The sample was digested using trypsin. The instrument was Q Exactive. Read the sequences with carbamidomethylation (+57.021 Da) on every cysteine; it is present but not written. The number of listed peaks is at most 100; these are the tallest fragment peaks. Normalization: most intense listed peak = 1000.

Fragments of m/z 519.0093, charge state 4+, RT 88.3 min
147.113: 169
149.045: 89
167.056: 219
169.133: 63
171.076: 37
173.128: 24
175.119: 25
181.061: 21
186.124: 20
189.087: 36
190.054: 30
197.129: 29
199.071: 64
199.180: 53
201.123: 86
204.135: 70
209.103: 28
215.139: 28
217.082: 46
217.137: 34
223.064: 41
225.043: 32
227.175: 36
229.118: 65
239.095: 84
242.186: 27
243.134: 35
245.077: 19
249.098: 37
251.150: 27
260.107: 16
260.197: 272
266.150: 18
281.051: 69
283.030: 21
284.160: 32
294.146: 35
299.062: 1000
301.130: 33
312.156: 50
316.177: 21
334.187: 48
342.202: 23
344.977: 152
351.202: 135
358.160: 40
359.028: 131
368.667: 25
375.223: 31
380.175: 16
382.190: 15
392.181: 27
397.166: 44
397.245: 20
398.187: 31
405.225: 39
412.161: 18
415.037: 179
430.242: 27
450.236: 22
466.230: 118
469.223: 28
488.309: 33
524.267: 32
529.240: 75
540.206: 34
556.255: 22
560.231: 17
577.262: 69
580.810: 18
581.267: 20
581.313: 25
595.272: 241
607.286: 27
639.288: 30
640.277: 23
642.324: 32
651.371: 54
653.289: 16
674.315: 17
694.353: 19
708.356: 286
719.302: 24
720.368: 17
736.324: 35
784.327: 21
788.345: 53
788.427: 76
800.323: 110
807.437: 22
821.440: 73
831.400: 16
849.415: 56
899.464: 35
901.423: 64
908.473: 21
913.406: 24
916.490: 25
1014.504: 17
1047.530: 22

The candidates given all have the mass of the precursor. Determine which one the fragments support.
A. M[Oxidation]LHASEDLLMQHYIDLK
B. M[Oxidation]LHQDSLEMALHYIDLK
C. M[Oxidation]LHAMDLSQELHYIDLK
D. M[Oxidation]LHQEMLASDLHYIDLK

A fits best. Looking at matched b and y ions, we get 16 for A, 8 for B, 9 for C and 8 for D.

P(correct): 99%
Fragment matches: 147.11 y1 +K; 260.20 y2 +L; 375.22 y3 +D; 488.31 y4 +I; 651.37 y5 +Y; 788.43 y6 +H; 916.49 y7 +Q; 1047.53 y8 +M; 524.27 y8^2; 580.81 y9^2 +L; 398.19 b3 +M[Oxidation]LH; 469.22 b4 +A; 556.26 b5 +S; 800.32 b7 +ED; 913.41 b8 +L; 529.24 b13^3; 242.19 y2-18; 899.46 y7-17; 450.24 y7-17^2; 197.13 b2-64; 334.19 b3-64; 380.18 b3-18; 405.23 b4-64; 736.32 b7-64; 849.42 b8-64; 581.31 y9^2 13C